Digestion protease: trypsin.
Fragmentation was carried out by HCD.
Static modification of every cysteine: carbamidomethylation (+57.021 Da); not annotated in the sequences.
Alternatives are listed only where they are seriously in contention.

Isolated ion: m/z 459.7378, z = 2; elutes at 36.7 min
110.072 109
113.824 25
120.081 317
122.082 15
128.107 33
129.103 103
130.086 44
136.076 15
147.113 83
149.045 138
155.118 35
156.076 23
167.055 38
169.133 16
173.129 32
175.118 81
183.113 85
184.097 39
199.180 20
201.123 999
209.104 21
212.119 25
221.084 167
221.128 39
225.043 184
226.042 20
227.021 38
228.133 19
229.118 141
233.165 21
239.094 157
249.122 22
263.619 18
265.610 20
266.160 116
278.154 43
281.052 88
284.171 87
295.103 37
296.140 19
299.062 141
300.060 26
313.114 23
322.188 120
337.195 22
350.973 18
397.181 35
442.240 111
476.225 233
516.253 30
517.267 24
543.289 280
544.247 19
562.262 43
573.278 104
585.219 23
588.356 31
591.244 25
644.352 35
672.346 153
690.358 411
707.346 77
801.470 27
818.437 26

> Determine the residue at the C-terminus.
Lysine [K].

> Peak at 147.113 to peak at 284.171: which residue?
A residue mass of 137.059, that of histidine (H), matches the observed gap of 137.058.

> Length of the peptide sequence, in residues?
The peptide is 8 residues long.

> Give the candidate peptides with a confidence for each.
DLFTSAHK [firm]

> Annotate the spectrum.
110.072 immonium H
120.081 immonium F
129.103 y(1)-18
130.086 y(1)-17
147.113 y(1)
201.123 a(2)
209.104 int. AH
221.128 int. FT-28
229.118 b(2)
249.122 int. FT
266.160 y(2)-18
284.171 y(2)
397.181 int. TSAH
442.240 y(4)
543.289 y(5)
672.346 y(6)-18
690.358 y(6)

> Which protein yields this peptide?
Protein FAM131C (FAM131C, Q96AQ9), residues 8 to 15.

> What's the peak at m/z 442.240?
The peak at m/z 442.240 is y(4): the last 4 residues (SAHK), charge 1+.